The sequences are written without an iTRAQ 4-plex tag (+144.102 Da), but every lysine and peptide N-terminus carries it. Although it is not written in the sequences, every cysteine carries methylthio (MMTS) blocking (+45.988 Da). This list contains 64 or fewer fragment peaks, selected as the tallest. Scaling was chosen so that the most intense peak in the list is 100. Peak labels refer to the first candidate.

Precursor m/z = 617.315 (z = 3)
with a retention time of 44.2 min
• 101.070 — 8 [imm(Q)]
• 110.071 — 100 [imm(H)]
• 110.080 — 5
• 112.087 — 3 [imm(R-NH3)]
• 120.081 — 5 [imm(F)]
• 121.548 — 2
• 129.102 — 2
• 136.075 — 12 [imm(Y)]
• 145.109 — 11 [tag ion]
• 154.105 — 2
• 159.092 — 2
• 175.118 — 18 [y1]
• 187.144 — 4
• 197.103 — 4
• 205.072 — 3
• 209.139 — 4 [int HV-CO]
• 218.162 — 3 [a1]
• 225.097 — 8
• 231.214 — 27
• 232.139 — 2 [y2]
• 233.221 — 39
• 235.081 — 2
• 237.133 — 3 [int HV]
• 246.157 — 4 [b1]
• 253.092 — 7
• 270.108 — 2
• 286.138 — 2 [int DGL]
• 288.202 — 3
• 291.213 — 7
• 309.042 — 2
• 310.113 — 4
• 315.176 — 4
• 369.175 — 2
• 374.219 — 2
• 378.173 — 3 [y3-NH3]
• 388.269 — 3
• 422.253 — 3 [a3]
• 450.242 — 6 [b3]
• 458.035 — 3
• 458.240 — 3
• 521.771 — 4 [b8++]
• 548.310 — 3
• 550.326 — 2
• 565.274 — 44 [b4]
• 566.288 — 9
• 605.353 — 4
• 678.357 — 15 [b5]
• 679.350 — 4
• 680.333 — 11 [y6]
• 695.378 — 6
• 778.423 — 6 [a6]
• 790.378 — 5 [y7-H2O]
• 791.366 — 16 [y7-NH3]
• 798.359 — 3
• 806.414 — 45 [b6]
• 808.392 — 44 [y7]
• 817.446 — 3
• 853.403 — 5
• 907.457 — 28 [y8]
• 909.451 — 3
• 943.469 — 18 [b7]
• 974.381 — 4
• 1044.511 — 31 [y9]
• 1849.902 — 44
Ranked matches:
1) TGFDLQHVQDGLYGR: 99%
Modified residues: only the fixed ones; Chemical formula: C79[13C]3H124N23[15N]O25; Intensity explained: 66%

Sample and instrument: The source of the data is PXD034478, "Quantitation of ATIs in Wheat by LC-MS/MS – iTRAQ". The study's record names Triticum aestivum and Triticum turgidum subsp. durum. Sample conditions: material: wholemeal flour (grain); extract: total extractable protein (50% 1-propanol, Tris-HCl, DTT), tryptic peptides; itraq mix: control cultivar (114, 116) and ATI-silenced line (115, 117). Proteolysis was carried out with trypsin. Acquisition instrument: Q Exactive HF.